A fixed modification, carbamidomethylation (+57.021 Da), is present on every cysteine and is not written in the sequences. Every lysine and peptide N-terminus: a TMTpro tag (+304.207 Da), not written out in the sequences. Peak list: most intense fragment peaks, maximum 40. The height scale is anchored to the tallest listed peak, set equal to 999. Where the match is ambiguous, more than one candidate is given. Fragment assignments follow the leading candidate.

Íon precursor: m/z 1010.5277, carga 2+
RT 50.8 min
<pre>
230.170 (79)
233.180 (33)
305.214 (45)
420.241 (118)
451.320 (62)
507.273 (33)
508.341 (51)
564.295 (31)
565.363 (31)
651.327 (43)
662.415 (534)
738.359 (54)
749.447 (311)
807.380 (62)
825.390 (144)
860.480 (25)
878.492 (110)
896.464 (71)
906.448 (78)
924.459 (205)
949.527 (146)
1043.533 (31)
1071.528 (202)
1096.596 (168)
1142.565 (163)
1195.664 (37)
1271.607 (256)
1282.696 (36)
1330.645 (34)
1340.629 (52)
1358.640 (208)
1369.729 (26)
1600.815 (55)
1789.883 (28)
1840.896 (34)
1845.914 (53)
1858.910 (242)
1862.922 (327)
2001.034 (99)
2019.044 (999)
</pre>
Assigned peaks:
451.32	y1 +K
508.34	y2 +G
565.36	y3 +G
662.42	y4 +P
749.45	y5 +S
878.49	y6 +E
949.53	y7 +A
1096.60	y8 +F
1195.66	y9 +V
1282.70	y10 +S
1369.73	y11 +S
1600.82	y14 +SGS
420.24	b1 +D
507.27	b2 +S
564.30	b3 +G
651.33	b4 +S
738.36	b5 +S
825.39	b6 +S
924.46	b7 +V
1071.53	b8 +F
1142.57	b9 +A
1271.61	b10 +E
1358.64	b11 +S
860.48	y6-H2O
807.38	b6-H2O
906.45	b7-H2O
1340.63	b11-H2O
896.46	a7
1043.53	a8
1330.65	a11
305.21	cleaved tag
Proposed sequence: DSGSSSVFAESPGGK - firm
Formula: C74[13C]14H140N18[15N]4O31; Calculated mass: 2019.0406 Da; Order taken from the database: none

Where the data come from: Origin (species): Rattus norvegicus. The sample: material: hippocampus; time: young adult (8 weeks old at start); tmt mix: ethanol gavage and water gavage rats; fraction: 20. Cleavage enzyme: trypsin. The spectra were recorded on Q Exactive HF.